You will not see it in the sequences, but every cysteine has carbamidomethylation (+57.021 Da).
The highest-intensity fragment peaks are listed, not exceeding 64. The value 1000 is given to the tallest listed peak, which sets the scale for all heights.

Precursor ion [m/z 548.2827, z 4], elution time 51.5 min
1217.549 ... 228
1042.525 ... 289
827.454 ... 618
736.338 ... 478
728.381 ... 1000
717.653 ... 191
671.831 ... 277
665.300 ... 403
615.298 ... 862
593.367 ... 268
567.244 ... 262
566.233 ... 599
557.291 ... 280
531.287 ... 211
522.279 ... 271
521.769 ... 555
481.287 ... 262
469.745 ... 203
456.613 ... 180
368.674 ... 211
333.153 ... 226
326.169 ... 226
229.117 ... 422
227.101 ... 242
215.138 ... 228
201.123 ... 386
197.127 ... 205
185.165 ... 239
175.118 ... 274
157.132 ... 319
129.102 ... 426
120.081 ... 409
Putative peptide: GHNQEVALDLASQVIATHMR
Match confidence: strong, 90%
Elemental formula: C92H152N30O30S; Calculated mass: 2189.1011 Da; Share of listed intensity explained: 58%; Bond coverage: 9 of 19; Species: Caenorhabditis elegans; Order taken from the database: G1-E5, L8-L10, S12-Q13, A16-M19
Peaks accounted for: y1 at 175.118; EV-CO internal at 201.123; EV internal at 229.117; b6²⁺ at 333.153; b7²⁺ at 368.674; y8-NH3²⁺ at 469.745; y9²⁺ at 521.769; y10²⁺ at 557.291; b5 at 566.233; y5 at 615.298; b6 at 665.300; y6 at 728.381; b7 at 736.338; y7 at 827.454

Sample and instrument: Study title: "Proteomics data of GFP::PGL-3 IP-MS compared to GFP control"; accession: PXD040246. The material is from Caenorhabditis elegans. Experimental condition: material: embryos; treatment: heat stress (26 °C); extract: GFP-Trap immunoprecipitation. The protein sample was treated with trypsin for digestion. Mass spectrometer: Orbitrap Exploris 480. Fragmentation method: HCD.